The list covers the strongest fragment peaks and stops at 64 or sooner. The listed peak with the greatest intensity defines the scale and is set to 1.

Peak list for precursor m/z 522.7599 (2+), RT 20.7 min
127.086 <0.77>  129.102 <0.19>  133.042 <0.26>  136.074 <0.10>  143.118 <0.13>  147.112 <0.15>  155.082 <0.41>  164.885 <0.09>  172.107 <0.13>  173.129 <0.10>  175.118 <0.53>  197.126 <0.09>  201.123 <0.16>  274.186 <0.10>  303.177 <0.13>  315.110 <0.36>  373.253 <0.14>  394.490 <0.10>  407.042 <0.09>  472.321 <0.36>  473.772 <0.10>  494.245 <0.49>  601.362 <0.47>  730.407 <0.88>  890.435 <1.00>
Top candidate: GPC(cam)EEVVVR (prob. 0.99)
Molecular formula: C43H73N13O15S; Calculated mass: 1043.5070 Da; Mass error: -1.7 ppm; From protein: Calponin-homology (CH) domain-containing protein (fln-1, U4PBJ9); Protein's organism: Caenorhabditis elegans
Ion assignments: 175.118 = y1; 274.186 = y2; 373.253 = y3; 472.321 = y4; 601.362 = y5; 730.407 = y6; 890.435 = y7; 494.245 = y8^2; 155.082 = b2; 315.110 = b3; 127.086 = a2; 133.042 = immonium C(cam)

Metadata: Sample origin: Caenorhabditis elegans. Immunoprecipitation-mass spectrometry was used to identify protein components of PGL granules in heat-stressed Caenorhabditis elegans embryos. GFP::PGL-3 was pulled down with GFP-Trap beads from extracts of embryos grown at 26 °C and compared with a GFP-only control pull-down. Sample conditions: material: embryos; treatment: heat stress (26 °C); extract: GFP-Trap immunoprecipitation. Enzymatic digestion was performed using trypsin. The instrument was Orbitrap Exploris 480, and the fragmentation method was HCD.